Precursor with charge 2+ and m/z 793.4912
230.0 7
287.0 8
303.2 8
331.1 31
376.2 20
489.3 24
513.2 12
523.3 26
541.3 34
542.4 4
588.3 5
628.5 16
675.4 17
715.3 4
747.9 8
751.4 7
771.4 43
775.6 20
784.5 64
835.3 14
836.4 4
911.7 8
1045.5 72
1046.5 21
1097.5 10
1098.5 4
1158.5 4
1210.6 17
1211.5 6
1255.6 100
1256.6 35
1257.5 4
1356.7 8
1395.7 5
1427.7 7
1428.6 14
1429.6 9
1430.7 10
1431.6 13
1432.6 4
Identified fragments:
1255.6	y9+
1045.5	y7+
784.5	prec-H2O++
1256.6	y9+ 13C
541.3	b3+
331.1	b1+
523.3	b3-H2O+ or y7++
489.3	y2+
1046.5	y7+ 13C
376.2	y1+
1210.6	b9+
675.4	y4+
628.5	y9++
835.3	y5+
513.2	a3+
1097.5	b8+
303.2	a1+
751.4	b5+
1211.5	b9+ 13C
588.3	y3+
836.4	y5+ 13C
1098.5	b8+ 13C
542.4	b3+ 13C
1158.5	y8+
Top candidate: [TMT6plex]-TPLPLC[Carbamidomethyl]SVIK[TMT6plex]
Confidence: almost certain
Could also be: none close
Modifications: a TMT 6/10/11-plex tag on the N-terminus, carbamidomethylation on C6 and a TMT 6/10/11-plex tag on K10; Formula: C67[13C]8H130N14[15N]2O18S; Precursor error: -0.0 ppm; Protein: Chitin synthase export chaperone (CHS7, P38843); Precursor neutral mass: 1584.968 Da; Order not shown by the fragments: P4-L5

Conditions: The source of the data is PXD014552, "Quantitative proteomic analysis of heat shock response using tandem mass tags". The sample comes from Saccharomyces cerevisiae. Sample conditions: run type: fraction series; method: TMT 2-plex, multinotch SPS-MS3, Orbitrap Fusion; fraction: fraction 6. The fragment scans are low resolution (about ±0.5 m/z).